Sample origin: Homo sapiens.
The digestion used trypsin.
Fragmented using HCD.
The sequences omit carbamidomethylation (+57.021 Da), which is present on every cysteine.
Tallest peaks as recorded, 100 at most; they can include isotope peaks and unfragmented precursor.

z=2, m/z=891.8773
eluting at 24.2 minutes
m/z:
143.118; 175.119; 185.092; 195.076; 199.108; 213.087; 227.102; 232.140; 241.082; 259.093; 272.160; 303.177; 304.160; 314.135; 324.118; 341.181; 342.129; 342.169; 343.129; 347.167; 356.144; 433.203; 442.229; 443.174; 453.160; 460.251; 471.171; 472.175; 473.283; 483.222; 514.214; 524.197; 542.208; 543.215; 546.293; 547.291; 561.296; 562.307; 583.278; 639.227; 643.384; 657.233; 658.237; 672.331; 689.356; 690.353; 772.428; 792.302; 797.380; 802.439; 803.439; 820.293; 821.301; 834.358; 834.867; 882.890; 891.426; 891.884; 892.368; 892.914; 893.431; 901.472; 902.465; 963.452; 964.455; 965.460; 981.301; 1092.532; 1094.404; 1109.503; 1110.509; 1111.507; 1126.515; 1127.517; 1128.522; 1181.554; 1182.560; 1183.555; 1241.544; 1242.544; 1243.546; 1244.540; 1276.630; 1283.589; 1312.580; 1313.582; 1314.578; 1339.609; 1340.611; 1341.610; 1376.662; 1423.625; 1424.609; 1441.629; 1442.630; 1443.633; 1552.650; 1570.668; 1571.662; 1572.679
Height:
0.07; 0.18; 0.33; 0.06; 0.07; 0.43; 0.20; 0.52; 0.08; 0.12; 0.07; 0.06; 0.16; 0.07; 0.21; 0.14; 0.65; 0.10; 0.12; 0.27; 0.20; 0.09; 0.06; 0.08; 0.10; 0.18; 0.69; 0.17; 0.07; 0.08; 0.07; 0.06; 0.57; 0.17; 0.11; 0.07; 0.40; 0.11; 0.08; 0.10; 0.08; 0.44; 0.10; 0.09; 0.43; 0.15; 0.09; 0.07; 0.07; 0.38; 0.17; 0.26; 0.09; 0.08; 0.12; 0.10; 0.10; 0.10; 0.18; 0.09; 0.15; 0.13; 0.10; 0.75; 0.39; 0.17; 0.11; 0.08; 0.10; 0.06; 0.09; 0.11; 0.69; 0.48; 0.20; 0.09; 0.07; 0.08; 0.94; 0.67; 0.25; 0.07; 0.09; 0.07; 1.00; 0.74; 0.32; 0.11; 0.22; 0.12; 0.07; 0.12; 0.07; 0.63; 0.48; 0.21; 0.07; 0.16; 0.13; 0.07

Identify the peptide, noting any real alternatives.
DPEEADYCIQ[+0.9840]TLDGR
Probability correct: 0.99
Could also be: none

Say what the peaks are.
175.119 y1, 185.092 a2, 195.076 b2-H2O, 199.108 internal PE-CO, 213.087 b2, 227.102 internal PE, 232.140 y2, 241.082 internal EE-H2O, 259.093 internal EE, 314.135 a3, 324.118 b3-H2O, 342.129 b3, 343.129 b3 M+1, 347.167 y3, 356.144 internal PEE, 443.174 a4, 453.160 b4-H2O, 460.251 y4, 471.171 b4, 472.175 b4 M+1, 514.214 a5, 524.197 b5-H2O, 542.208 b5, 543.215 b5 M+1, 561.296 y5, 639.227 b6-H2O, 657.233 b6, 658.237 b6 M+1, 672.331 y6-H2O, 792.302 a7, 820.293 b7, 821.301 b7 M+1, 834.358 y14++, 963.452 y8, 964.455 y8 M+1, 965.460 y8 M+2, 1126.515 y9, 1127.517 y9 M+1, 1128.522 y9 M+2, 1241.544 y10, 1242.544 y10 M+1, 1243.546 y10 M+2, 1244.540 y10 M+3, 1312.580 y11, 1313.582 y11 M+1, 1314.578 y11 M+2, 1423.625 y12-H2O, 1424.609 y12-NH3, 1441.629 y12, 1442.630 y12 M+1, 1443.633 y12 M+2, 1552.650 y13-H2O, 1570.668 y13, 1571.662 y13 M+1

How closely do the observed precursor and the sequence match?
Calculated m/z: 891.8780; error: -0.8 ppm.